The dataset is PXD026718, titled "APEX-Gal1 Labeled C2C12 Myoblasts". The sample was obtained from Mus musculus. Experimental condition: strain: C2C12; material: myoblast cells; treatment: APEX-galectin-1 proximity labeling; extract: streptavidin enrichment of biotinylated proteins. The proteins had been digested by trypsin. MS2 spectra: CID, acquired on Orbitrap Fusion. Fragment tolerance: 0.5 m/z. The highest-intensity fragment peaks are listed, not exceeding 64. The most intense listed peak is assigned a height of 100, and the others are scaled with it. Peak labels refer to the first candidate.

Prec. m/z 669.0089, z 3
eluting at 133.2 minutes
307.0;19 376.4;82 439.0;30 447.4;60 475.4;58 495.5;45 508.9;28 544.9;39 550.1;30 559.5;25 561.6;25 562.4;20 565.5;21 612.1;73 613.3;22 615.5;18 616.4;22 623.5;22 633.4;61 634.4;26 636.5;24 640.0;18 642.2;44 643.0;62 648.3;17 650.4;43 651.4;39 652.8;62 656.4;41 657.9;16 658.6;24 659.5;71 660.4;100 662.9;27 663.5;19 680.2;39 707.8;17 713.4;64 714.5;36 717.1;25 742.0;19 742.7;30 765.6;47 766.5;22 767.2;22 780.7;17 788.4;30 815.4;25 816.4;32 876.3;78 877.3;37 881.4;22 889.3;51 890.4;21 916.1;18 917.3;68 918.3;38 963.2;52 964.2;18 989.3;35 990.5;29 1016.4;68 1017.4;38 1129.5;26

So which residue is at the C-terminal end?
R, that is, arginine.

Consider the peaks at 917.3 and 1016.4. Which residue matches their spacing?
It works out to 99.1, which fits valine (V) (residue mass 99.1).

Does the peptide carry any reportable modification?
Yes, modified as follows: a TMT 6/10/11-plex tag on the N-terminus.

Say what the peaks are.
475.4 (y3 +WNR), 612.1 (y4 +H), 713.4 (y5 +T), 876.3 (y6 +Y), 989.3 (y7 +I), 495.5 (y7^2), 544.9 (y8^2 +V), 616.4 (b3 +[TMT6plex]-WLS), 788.4 (b5 +GD), 917.3 (b6 +E), 1016.4 (b7 +V), 508.9 (b7^2), 1129.5 (b8 +I), 565.5 (b8^2), 765.6 (b11^2 +YTH), 916.1 (b13^2 +WN), 657.9 (y10-H2O^2), 662.9 (p-H2O^3), 714.5 (y5 iso1), 877.3 (y6 iso1), 918.3 (b6 iso1), 1017.4 (b7 iso1)

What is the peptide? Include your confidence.
[TMT6plex]-WLSGDEVIYTHWNR
Confidence: 0.99
Not ruled out: none found

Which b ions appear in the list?
b3, b5, b6, b7, b8, b11 and b13.

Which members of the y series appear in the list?
y3, y4, y5, y6, y7 and y8.

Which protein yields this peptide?
C-type mannose receptor 2 (Mrc2, Q64449), residues 594 to 607.